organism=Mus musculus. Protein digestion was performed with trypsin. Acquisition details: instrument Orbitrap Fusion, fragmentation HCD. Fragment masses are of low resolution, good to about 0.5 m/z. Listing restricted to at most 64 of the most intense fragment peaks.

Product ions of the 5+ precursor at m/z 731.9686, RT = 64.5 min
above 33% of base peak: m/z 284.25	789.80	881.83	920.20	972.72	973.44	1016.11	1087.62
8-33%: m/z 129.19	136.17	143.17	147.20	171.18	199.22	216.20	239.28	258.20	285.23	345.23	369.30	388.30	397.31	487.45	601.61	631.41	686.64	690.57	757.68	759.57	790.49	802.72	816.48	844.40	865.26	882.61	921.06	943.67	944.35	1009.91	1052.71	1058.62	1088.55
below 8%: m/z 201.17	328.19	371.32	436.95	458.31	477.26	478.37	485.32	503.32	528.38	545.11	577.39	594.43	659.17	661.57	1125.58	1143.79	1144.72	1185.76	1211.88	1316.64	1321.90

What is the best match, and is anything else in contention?
* LGLLSQESADGYSHLREAPADEDIDTLKQDLQK	very high, 99%

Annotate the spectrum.
129.19,y1-H2O
136.17,Imm-Y
143.17,a2
147.20,y1
171.18,b2
258.20,y2-NH3
284.25,b3
369.30,a4
388.30,y3
397.31,b4
436.95,y7(2+)
485.32,y4-H2O
487.45,y8(2+)
503.32,y4
545.11,y9(2+)
594.43,b6-H2O
601.61,y10(2+)
631.41,y5
659.17,y11(2+)
759.57,y6
816.48,y14(2+)
865.26,y15(2+)
881.83,y23(3+)
920.20,b17-H2O(2+) or y24(3+)
943.67,y25(3+)
972.72,y26(3+)
973.44,y8
1087.62,y29(3+)
1211.88,y21(2+)
1316.64,y11
1321.90,y23(2+)

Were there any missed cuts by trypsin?
2, namely after R16 and K28.

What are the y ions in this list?
y1, y3, y4, y5, y6, y7, y8, y9, y10, y11, y14, y15, y21, y23, y25, y26 and y29.